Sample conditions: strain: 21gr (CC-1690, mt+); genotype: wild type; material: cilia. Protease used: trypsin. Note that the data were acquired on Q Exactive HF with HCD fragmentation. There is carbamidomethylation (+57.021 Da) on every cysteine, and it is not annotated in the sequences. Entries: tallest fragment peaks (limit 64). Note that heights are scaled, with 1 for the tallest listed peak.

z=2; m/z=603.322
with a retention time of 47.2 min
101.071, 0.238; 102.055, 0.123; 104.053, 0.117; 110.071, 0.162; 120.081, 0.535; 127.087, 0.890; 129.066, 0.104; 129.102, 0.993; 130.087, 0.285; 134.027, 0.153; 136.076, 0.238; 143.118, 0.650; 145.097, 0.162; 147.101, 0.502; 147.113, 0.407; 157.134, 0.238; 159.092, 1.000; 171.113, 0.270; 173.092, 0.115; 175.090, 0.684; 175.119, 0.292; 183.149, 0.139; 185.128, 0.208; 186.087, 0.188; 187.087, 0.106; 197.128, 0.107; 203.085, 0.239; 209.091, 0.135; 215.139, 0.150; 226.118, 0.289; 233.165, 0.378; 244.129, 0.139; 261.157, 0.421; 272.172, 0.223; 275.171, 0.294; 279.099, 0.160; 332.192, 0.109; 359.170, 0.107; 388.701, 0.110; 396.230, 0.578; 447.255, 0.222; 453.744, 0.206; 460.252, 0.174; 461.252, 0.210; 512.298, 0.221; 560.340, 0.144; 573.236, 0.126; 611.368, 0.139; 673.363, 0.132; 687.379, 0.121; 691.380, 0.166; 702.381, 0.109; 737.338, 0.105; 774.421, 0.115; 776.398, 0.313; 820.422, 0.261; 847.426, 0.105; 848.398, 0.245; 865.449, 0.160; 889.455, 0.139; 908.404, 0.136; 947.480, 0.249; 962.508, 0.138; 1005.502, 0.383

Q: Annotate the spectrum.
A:
  147.11 y1
  261.16 y2
  332.19 y3
  865.45 y7
  962.51 y8
  244.13 b2
  129.10 y1-H2O
  130.09 y1-NH3
  461.25 y4-H2O
  226.12 b2-H2O
  120.08 F immonium

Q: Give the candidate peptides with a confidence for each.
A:
#1 DKPICIFANK: 99%

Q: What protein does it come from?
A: ADP-ribosylation factor-like protein 13B (ARL13, A8INQ0), residues 120 to 129; number of other genes with the same peptide: 1.

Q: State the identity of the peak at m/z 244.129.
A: m/z 244.129 = b2; the first 2 residues (DK), charge 1+.

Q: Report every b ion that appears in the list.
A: b2.